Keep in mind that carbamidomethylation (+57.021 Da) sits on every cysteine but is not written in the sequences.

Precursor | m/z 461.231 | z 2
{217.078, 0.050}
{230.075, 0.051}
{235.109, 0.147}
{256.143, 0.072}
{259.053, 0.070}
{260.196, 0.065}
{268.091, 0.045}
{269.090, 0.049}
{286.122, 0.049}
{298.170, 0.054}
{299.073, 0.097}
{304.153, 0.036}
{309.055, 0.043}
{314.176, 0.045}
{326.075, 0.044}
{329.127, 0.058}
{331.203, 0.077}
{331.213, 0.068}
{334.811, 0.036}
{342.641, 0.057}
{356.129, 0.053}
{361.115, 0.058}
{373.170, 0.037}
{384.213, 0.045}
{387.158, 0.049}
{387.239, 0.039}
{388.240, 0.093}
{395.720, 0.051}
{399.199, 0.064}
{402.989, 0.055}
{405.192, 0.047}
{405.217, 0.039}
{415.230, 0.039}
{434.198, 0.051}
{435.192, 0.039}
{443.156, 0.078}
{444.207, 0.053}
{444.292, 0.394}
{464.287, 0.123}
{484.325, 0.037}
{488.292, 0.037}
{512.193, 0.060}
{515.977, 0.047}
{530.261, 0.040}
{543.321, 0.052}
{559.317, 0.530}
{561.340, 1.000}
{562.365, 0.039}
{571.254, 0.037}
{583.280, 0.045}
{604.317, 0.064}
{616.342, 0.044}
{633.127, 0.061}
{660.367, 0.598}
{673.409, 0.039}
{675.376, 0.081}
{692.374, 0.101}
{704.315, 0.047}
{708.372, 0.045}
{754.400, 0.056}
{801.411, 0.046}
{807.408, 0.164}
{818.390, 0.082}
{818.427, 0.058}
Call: NDMPGFIK
Confidence: 0.98
Monoisotopic mass: 920.4426 Da; Bonds covered: 5 of 7; Organism: Caulobacter vibrioides; Neutral mass: 920.447 Da; Residues whose order the peaks leave open: G5-F6, I7-K8
Assigned peaks:
* 230.075 = b2
* 260.196 = y2
* 286.122 = int(MPG)
* 361.115 = b3
* 415.230 = int(PGFI)
* 464.287 = y4
* 561.340 = y5
* 692.374 = y6
* 807.408 = y7

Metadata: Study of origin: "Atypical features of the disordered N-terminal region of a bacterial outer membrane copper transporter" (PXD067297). The biological material was derived from Caulobacter vibrioides NA1000. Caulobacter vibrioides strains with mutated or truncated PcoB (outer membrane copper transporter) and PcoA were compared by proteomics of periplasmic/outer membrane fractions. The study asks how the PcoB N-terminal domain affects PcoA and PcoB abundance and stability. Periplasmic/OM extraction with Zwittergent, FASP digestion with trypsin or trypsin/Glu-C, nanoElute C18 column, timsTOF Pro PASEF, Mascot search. The sample: strain: NA1000; medium: PYE. Enzyme used for proteolysis: trypsin. Acquired on timsTOF Pro.